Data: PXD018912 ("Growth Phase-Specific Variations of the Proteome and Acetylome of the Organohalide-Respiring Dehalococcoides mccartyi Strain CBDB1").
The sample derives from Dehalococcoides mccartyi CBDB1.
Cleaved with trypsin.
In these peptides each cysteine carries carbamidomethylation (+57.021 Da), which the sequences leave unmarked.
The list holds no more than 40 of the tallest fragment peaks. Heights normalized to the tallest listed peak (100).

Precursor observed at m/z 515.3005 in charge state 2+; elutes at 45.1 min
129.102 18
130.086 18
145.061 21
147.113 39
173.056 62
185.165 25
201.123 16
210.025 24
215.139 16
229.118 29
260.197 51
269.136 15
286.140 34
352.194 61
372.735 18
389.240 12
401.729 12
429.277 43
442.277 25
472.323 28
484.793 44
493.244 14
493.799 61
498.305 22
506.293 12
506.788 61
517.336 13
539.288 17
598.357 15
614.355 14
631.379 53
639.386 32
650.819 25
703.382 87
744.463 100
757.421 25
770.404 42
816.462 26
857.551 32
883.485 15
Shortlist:
- [+43.0058]-EILNKEIK: probable
Modifications: carbamylation on the N-terminus; Monoisotopic mass: 1028.5866 Da; Error: -0.2 ppm; Matched intensity: 52%; From protein: Pyridine nucleotide-disulphide oxidoreductase family protein (cbdbA143, A0A916KLI9); Position in protein: 212-219; Measured neutral mass: 1028.586 Da
Identified fragments:
147.11	y1 +K
260.20	y2 +I
389.24	y3 +E
517.34	y4 +K
631.38	y5 +N
744.46	y6 +L
372.74	y6^2
857.55	y7 +I
429.28	y7^2
173.06	b1 +[+43.0058]-E
286.14	b2 +I
770.40	b6
883.49	b7 +I
129.10	y1-18
130.09	y1-17
614.36	y5-17
145.06	a1
506.29	prec-18^2
506.79	prec-17^2